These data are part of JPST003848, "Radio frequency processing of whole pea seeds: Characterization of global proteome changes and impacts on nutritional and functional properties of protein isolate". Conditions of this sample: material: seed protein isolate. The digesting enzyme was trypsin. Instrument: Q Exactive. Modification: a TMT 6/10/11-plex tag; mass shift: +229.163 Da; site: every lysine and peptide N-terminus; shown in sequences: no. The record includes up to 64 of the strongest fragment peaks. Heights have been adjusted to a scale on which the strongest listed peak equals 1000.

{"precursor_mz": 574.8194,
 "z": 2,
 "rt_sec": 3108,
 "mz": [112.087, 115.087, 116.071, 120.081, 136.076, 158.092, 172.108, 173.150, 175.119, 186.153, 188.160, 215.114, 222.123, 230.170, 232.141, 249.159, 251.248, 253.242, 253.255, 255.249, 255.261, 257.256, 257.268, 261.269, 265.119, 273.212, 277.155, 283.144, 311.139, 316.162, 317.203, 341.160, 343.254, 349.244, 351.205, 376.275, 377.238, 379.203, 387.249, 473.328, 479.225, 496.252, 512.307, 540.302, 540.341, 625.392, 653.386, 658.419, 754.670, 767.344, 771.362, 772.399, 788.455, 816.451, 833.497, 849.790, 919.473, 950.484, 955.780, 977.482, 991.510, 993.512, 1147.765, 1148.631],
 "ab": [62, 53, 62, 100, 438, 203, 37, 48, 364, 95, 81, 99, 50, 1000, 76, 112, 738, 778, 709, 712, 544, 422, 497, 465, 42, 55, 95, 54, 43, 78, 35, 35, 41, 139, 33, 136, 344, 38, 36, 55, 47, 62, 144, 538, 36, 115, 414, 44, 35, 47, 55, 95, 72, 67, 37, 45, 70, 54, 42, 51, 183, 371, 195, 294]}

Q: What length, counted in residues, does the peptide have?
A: Peptide length = 7 residues.

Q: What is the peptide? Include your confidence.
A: FYLYTGR [0.99]

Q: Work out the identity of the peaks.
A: [(175.12, "y(1) +R"), (232.14, "y(2) +G"), (496.25, "y(4) +YT"), (772.40, "y(6) +YL"), (377.24, "b(1) +F"), (540.30, "b(2) +Y"), (653.39, "b(3) +L"), (816.45, "b(4) +Y"), (158.09, "y(1)-NH3"), (215.11, "y(2)-NH3"), (316.16, "y(3)-NH3"), (479.23, "y(4)-NH3"), (349.24, "a(1)"), (512.31, "a(2)"), (625.39, "a(3)"), (788.46, "a(4)"), (1148.63, "precursor"), (112.09, "imm(R-NH3)"), (120.08, "imm(F)"), (136.08, "imm(Y)"), (230.17, "tag ion")]

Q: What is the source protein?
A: Tryptophan--tRNA ligase, cytoplasmic (KIW84_024835, A0A9D4YHG9, Pisum sativum), residues 88 to 94 (shared; other genes: 1).

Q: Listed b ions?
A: b1, b2, b3 and b4.

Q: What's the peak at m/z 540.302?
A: m/z 540.302, ion b(2), the first 2 residues (FY), charge 1+.